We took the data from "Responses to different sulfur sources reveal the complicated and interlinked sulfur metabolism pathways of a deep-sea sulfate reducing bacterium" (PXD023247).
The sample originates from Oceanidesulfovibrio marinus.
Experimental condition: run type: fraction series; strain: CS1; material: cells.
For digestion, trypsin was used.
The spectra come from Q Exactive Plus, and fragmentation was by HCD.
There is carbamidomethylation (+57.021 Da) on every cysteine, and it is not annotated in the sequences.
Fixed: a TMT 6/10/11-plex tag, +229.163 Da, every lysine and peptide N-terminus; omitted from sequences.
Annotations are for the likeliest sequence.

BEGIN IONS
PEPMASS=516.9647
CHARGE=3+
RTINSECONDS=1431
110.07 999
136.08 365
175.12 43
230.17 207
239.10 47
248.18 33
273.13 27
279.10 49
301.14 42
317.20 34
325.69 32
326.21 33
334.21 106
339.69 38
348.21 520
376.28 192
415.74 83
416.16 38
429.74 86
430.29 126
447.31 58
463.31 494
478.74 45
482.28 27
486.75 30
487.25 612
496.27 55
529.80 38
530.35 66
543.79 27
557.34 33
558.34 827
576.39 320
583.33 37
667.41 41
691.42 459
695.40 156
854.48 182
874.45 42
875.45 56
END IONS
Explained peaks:
y_1 +K 376.28
y_2 +S 463.31
y_3 +I 576.39
y_4 +D 691.42
y_5 +Y 854.48
y_6++ +H 496.27
b_1 +S 317.20
b_2 +L 430.29
b_3 +Q 558.34
b_4 +H 695.40
b_4++ 348.21
b_5++ +Y 429.74
b_6++ +D 487.25
b_7++ +I 543.79
b_4-NH3++ 339.69
b_6-NH3++ 478.74
a_3 530.35
a_4 667.41
int(YD) 279.10
int(HYD) 416.16
imm. H 110.07
imm. Y 136.08
tag ion 230.17
ID: SLQHYDISK, 0.99
Modified residues: only the fixed ones
Molecular formula: C64[13C]8H115N15[15N]2O20
Monoisotopic mass: 1547.8713 Da
Share of listed intensity explained: 89%
Bonds covered: 8 of 8
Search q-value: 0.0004
Species: Oceanidesulfovibrio marinus
Measured neutral mass: 1547.872 Da
Specificity: one end was not made by the enzyme
Order taken from the database: none